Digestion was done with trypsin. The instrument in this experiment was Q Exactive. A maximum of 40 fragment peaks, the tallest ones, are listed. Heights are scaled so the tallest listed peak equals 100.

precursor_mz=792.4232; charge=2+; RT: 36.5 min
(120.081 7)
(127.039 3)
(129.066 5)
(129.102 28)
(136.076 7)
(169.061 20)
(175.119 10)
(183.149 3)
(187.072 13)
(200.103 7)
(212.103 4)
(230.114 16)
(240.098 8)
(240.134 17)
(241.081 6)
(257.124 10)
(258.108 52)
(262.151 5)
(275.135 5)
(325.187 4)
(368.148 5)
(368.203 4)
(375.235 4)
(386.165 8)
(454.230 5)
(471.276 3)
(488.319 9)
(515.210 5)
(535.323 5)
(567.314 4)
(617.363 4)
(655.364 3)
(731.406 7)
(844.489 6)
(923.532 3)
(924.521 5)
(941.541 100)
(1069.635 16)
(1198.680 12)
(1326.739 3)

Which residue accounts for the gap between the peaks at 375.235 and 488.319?
The step is 113.084; leucine or isoleucine (L/I) has residue mass 113.084 and matches it.

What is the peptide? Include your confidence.
[+42.0106]-SGAQEKPLNELLSR
How sure: very high

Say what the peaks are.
{"129.066": "internal-GA", "169.061": "b2-H2O", "175.119": "y1", "187.072": "b2", "200.103": "internal-AQ", "230.114": "a3", "240.098": "b3-H2O", "257.124": "internal-GAQ", "258.108": "b3", "262.151": "y2", "325.187": "internal-PLN", "375.235": "y3", "386.165": "b4", "454.230": "internal-PLNE", "471.276": "y8 2+", "488.319": "y4", "515.210": "b5", "535.323": "y9 2+", "567.314": "internal-PLNEL", "617.363": "y5", "655.364": "y11-NH3 2+", "731.406": "y6", "844.489": "y7", "923.532": "y8-H2O", "924.521": "y8-NH3", "941.541": "y8", "1069.635": "y9", "1198.680": "y10", "1326.739": "y11"}

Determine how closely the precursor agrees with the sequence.
Using the theoretical m/z of 792.4230, one obtains an error of +0.2 ppm.

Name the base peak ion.
The m/z 941.541 peak is y8, meaning the last 8 residues (PLNELLSR), charge 1+.

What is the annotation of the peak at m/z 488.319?
At m/z 488.319: y4, corresponding to the last 4 residues (LLSR), charge 1+.